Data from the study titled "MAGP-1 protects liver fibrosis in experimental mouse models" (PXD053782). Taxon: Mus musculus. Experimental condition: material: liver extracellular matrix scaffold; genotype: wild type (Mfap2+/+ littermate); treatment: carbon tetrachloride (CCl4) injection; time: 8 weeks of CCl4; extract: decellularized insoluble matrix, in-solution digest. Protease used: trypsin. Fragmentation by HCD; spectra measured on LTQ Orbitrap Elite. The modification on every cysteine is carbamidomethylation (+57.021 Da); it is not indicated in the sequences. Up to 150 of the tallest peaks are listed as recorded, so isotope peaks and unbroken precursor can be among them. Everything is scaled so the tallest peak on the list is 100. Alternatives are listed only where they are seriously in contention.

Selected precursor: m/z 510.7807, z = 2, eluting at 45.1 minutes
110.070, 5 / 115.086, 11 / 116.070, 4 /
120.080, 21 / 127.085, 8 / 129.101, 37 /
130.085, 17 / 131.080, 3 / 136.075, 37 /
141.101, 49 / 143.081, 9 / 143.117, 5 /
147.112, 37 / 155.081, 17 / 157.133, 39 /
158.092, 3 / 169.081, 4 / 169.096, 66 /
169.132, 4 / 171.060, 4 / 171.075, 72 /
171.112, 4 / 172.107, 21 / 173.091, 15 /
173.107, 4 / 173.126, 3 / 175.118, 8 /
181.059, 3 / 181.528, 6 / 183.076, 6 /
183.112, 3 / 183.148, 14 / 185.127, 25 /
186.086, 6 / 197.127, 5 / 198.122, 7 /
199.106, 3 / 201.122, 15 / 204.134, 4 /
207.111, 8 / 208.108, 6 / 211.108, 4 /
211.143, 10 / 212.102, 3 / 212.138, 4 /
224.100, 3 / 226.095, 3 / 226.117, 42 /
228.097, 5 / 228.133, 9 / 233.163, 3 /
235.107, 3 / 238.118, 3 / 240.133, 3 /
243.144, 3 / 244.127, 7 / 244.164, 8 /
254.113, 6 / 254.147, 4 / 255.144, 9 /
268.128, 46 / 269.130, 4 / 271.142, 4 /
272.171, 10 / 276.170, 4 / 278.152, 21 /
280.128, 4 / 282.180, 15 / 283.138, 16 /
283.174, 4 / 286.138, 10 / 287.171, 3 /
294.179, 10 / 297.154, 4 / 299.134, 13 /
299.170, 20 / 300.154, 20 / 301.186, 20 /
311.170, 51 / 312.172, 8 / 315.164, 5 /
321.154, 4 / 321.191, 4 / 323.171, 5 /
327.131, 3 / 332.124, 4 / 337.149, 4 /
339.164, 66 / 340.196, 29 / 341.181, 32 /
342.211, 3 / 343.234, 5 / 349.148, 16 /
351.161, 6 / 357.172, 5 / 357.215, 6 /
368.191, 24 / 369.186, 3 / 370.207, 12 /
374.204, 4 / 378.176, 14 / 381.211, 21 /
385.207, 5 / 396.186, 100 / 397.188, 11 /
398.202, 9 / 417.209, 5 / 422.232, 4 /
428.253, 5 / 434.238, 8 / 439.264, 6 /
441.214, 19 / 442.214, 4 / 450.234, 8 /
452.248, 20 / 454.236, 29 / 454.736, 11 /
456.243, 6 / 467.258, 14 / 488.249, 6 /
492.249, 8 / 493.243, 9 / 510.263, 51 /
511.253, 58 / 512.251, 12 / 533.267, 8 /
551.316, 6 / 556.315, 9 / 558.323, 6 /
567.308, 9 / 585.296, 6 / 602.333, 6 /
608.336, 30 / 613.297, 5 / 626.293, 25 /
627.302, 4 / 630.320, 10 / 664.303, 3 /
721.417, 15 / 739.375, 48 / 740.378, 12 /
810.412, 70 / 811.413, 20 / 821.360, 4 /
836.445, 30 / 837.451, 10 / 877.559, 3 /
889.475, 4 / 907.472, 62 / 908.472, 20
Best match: IPALNAYMK
Chance of being right: 0.99
PTMs: none; Molecular formula: C47H77N11O12S; Calculated mass: 1019.5474 Da; Intensity explained: 27%; Bonds covered: 7 of 8; Source protein: Neutrophil cytosol factor 4 (Ncf4, P97369); Position in protein: 106-114; Residues the ladder does not order: N5-A6
What each peak is: 810.412 -> y7, 907.472 -> y8, 739.375 -> y6, 136.075 -> Y immonium, 147.112 -> y1, 129.101 -> y1-H2O, 454.236 -> y8 2+, 626.293 -> y5, 278.152 -> y2, 299.170 -> ALN internal, 908.472 -> y8 isotope, 811.413 -> y7 isotope, 441.214 -> y3, 130.085 -> y1-NH3, 349.148 -> NAY internal, 282.180 -> b3, 467.258 -> PALNA internal, 183.148 -> a2, 370.207 -> ALNA internal, 740.378 -> y6 isotope, 454.736 -> y8 2+ isotope, 211.143 -> b2, 630.320 -> PALNAY internal, 627.302 -> y5 isotope, 442.214 -> y3 isotope
Looks chimeric with: IADLGVASFK (2+), giving 185.127 -> b2, 294.179 -> y2, 300.154 -> b3, 381.211 -> y3, 452.248 -> y4, 551.316 -> y5, 608.336 -> y6, 721.417 -> y7, 836.445 -> y8